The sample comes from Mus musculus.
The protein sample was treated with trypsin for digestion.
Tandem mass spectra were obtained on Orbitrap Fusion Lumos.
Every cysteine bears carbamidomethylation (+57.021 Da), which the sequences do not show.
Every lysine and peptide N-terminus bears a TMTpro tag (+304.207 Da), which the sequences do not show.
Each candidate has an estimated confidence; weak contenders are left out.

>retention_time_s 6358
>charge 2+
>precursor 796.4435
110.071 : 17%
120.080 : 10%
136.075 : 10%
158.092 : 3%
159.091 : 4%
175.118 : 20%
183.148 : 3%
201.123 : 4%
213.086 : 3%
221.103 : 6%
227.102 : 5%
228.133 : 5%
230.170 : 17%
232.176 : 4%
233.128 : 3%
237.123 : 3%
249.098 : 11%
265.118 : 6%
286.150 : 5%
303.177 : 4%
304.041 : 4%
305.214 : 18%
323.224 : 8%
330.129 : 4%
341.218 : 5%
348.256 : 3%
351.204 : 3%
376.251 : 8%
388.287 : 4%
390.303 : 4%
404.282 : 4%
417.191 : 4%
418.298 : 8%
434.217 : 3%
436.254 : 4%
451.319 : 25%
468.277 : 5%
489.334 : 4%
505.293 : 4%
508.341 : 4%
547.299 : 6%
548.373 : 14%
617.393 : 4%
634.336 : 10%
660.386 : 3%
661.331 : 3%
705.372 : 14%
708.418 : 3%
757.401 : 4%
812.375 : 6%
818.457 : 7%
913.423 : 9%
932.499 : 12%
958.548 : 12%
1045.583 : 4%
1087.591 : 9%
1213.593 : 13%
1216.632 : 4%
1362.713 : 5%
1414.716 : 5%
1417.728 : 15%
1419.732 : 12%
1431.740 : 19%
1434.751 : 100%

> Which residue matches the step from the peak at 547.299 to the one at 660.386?
Peak-to-peak difference 113.087; matches leucine or isoleucine (L/I), residue mass 113.084.

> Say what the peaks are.
y1 +R at 175.12; y2 +Q at 303.18; y3 +M at 434.22; y4 +L at 547.30; y5 +L at 660.39; y8 +ALN at 958.55; y9 +E at 1087.59; y10 +E at 1216.63; b1 +A at 376.25; b2 +E at 505.29; b3 +E at 634.34; b4 +A at 705.37; b5 +L at 818.46; b6 +N at 932.50; b7 +L at 1045.58; y1-NH3 at 158.09; y2-NH3 at 286.15; y3-NH3 at 417.19; y6-NH3 at 757.40; a1 at 348.26; EEA internal at 330.13; LNL internal at 341.22; intact tag at 305.21

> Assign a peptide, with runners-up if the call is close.
AEEALNLLMQR [0.99]